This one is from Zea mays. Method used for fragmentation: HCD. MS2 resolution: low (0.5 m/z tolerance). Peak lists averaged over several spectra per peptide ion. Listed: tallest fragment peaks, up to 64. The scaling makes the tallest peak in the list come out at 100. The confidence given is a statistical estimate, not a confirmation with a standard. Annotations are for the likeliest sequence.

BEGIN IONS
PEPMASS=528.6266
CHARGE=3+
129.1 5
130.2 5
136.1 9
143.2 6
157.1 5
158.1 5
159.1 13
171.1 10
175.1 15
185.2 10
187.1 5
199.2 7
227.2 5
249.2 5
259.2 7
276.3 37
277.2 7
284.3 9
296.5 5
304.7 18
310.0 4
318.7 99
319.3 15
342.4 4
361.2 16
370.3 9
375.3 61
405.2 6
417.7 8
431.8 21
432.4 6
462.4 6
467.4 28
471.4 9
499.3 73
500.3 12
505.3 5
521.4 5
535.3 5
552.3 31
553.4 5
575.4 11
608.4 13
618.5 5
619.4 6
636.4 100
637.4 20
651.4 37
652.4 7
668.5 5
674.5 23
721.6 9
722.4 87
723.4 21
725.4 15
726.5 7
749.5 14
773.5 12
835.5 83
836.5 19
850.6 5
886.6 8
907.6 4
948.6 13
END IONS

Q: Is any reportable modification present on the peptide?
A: No modification to report.

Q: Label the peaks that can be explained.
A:
y(1): 175.1
y(2): 276.3
y(3): 405.2
y(4): 552.3
y(5): 651.4
y(6): 722.4
y(7): 835.5
y(8): 948.6
b(2)²⁺: 136.1
b(3): 370.3
b(4): 499.3
b(5): 636.4
b(5)²⁺: 318.7
b(6): 749.5
b(6)²⁺: 375.3
b(7)²⁺: 431.8
b(8)²⁺: 467.4
y(1)-H2O: 157.1
y(1)-NH3: 158.1
y(2)-NH3: 259.2
y(4)-NH3: 535.3
b(5)-H2O: 618.5
b(5)-NH3: 619.4
a(1): 129.1
a(3): 342.4
a(4): 471.4
b(4) 13C: 500.3
y(4) 13C: 553.4
b(5) 13C: 637.4
y(5) 13C: 652.4
y(6) 13C: 723.4
y(7) 13C: 836.5

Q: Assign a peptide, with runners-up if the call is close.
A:
1. RNVEHLLAVFETR	0.99

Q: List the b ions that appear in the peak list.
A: b2, b3, b4, b5, b6, b7 and b8.

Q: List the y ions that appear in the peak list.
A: y1, y2, y3, y4, y5, y6, y7 and y8.